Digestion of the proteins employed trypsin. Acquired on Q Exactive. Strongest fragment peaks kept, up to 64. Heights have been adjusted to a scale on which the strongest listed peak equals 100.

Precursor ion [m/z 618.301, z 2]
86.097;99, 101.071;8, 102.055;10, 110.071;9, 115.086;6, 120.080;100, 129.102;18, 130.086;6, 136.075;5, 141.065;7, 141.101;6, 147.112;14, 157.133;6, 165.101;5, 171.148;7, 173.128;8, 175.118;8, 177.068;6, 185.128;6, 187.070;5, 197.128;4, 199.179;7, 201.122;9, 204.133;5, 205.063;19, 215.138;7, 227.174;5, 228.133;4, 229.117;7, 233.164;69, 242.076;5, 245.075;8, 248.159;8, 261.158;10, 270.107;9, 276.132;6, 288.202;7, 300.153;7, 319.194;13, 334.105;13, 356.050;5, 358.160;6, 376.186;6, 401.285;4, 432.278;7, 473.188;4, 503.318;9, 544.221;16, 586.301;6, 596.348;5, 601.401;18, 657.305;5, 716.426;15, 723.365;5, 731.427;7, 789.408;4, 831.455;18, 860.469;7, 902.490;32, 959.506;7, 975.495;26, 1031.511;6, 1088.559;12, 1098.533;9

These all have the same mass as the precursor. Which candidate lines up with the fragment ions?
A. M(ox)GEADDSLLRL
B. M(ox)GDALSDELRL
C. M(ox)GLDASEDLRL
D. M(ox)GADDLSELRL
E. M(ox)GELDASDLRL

Option A. In terms of matched b and y ions, the counts are 9 for A, 4 for B, 4 for C, 4 for D and 7 for E.

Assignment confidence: very high, 99%
Fragment annotation: 86.10 imm. L/I, 902.49 y8, 205.06 b2, 601.40 y5, 831.46 y7, 716.43 y6, 334.11 b3, 1088.56 y10, 102.06 imm. E, 270.11 b3-64, 288.20 y2, 141.07 b2-64, 586.30 precursor-64^2, 177.07 a2, 401.29 y3